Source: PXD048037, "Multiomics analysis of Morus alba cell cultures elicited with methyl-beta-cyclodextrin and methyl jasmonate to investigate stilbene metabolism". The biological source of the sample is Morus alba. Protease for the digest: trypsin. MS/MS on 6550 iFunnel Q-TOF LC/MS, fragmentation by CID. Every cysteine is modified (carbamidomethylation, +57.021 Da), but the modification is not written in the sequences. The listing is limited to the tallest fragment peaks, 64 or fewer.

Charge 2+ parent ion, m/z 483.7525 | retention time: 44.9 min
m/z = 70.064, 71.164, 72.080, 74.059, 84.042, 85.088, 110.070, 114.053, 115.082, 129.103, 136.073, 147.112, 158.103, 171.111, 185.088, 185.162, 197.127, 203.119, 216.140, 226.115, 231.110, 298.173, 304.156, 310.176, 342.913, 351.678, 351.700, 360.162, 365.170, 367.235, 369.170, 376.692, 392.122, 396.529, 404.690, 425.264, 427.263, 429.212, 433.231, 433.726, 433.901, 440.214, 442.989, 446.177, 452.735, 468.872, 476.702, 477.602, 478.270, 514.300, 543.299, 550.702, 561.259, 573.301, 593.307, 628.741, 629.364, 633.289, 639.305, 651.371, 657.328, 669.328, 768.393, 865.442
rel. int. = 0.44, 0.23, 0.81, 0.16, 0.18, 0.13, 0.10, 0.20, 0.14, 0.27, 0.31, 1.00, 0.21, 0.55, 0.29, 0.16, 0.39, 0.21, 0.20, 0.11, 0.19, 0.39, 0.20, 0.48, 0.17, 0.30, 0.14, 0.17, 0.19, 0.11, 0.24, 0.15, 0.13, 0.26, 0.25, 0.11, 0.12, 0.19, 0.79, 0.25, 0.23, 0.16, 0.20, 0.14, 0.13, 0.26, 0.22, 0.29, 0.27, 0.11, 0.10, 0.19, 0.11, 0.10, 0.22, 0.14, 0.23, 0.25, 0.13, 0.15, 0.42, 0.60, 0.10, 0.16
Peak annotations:
147.11 y1 +K
310.18 y2 +Y
669.33 y5 +MLD
768.39 y6 +V
865.44 y7 +P
433.23 y7²⁺
298.17 b3 +TPV
429.21 b4 +M
657.33 b6 +LD
129.10 y1-H2O
639.31 b6-H2O
74.06 a1
171.11 a2
197.13 internal-PV
70.06 imm(P)
72.08 imm(V)
136.07 imm(Y)
Rank 1: TPVMLDYK
Estimated confidence: almost certain, 99%
Elemental formula: C44H71N9O13S
Monoisotopic mass: 965.4892 Da
Mass error: +1.3 ppm
Bonds covered: 6 of 7
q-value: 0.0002
Neutral mass: 965.490 Da
Residues whose order the peaks leave open: L5-D6